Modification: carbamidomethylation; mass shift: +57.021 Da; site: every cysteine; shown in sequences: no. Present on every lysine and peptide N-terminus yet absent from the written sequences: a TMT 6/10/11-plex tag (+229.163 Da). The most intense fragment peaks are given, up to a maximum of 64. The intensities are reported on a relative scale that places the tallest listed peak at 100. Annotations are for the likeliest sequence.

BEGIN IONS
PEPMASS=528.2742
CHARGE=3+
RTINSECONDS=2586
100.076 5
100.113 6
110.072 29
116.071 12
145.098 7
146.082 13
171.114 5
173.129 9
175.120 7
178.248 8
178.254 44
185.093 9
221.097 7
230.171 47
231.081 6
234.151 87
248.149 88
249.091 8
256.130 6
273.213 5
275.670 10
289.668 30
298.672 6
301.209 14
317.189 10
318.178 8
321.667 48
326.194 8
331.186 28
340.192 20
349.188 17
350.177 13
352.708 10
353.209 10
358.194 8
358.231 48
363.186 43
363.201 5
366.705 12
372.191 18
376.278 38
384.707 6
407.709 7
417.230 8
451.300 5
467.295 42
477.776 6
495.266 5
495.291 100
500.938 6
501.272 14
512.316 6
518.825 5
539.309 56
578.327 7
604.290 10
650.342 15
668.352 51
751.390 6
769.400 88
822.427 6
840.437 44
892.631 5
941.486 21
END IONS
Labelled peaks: y1 (376.278), y2 (539.309), y3 (668.352), y4 (769.400), y5 (840.437), y6 (941.486), b1 (301.209), b2 (358.231), b3 (495.291), b3²⁺ (248.149), b4²⁺ (321.667), b5²⁺ (372.191), b6²⁺ (407.709), y3-H2O (650.342), y4-H2O (751.390), y5-H2O (822.427), y8-H2O²⁺ (604.290), b4-CH4SO (578.327), b5-H2O²⁺ (363.186), a1 (273.213), a3 (467.295), M(+15.99)T-CO internal (221.097), M(+15.99)T-H2O internal (231.081), M(+15.99)T internal (249.091), imm. H (110.072), cleaved tag (230.171)
Best match: AGHM(+15.99)TATEM(+31.99)K (0.90)
Molecular formula: C59[13C]8H113N15[15N]2O22S2 | Monoisotopic mass: 1581.7897 Da | Explained intensity: 64% | Backbone bonds with an ion: 9 of 9 | Source protein: S-adenosylmethionine decarboxylase proenzyme (speH, B8G2N3) | Residues: 103-112 | Organism: Desulfitobacterium hafniense | Neutral mass: 1581.801 Da | Order not shown by the fragments: none

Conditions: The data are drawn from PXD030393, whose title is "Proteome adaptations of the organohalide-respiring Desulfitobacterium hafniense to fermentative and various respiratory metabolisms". Material from Desulfitobacterium hafniense DCB-2 was analysed. Sample conditions: strain: DCB-2; material: cells; extract: OFF-Gel peptide fraction; fraction: 09. Cleaved with trypsin. Acquired on Orbitrap Fusion Lumos with HCD.